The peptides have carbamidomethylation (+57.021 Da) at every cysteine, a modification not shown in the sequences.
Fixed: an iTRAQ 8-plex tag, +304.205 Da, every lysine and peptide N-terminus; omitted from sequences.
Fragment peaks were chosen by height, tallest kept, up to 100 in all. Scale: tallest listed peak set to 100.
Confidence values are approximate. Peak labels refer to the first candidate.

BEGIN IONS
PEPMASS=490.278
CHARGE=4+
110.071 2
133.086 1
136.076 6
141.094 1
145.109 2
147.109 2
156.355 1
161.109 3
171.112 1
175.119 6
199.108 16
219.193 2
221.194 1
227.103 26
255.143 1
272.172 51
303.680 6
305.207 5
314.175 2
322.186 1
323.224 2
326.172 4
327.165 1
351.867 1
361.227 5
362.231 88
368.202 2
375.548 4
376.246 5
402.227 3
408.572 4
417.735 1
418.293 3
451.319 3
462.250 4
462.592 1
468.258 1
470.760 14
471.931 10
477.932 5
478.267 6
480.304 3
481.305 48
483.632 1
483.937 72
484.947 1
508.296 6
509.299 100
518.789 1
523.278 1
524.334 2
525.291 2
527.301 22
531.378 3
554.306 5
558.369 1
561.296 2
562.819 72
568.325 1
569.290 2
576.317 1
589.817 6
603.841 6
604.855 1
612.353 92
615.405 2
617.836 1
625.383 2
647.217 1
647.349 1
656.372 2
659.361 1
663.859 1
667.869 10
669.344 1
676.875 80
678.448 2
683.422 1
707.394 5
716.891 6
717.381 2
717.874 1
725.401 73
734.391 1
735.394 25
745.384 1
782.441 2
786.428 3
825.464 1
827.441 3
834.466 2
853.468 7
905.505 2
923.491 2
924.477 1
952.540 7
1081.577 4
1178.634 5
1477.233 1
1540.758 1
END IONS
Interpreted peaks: y1 at 175.119; y2 at 272.172; y6^2 at 402.227; y7^2 at 470.760; y7^3 at 314.175; y8^2 at 527.301; y8^3 at 351.867; y9^2 at 562.819; y9^3 at 375.548; y10^2 at 612.353; y10^3 at 408.572; y11^2 at 676.875; y12^2 at 725.401; y12^3 at 483.937; b1 at 362.231; b2 at 509.299; b4 at 735.394; b5 at 834.466; b6 at 905.505; y2-NH3 at 255.143; y6-NH3 at 786.428; y7-NH3 at 923.491; y7-NH3^2 at 462.250; y8-NH3^2 at 518.789; y9-NH3^2 at 554.306; y10-NH3^2 at 603.841; y11-H2O^2 at 667.869; y12-NH3^2 at 716.891; b4-H2O at 717.381; a2 at 481.305; internal VA at 171.112; internal PE-CO at 199.108; internal PE at 227.103; internal ALH at 322.186; internal PEV at 326.172; internal PEVALH at 647.349; imm H at 110.071
Candidate sequences:
  GFPEVALHFVREPR (secure, 99%)
Modifications: only the fixed ones | Backbone bonds with an ion: 10 of 13 | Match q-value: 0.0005 | Organism: Phaeodactylum tricornutum | Residues the ladder does not order: F9-E12

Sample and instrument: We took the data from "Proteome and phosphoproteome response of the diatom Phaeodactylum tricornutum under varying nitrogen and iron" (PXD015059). This one is from Phaeodactylum tricornutum. Experimental condition: material: cells. Proteins were digested with trypsin. MS used: LTQ Orbitrap Velos.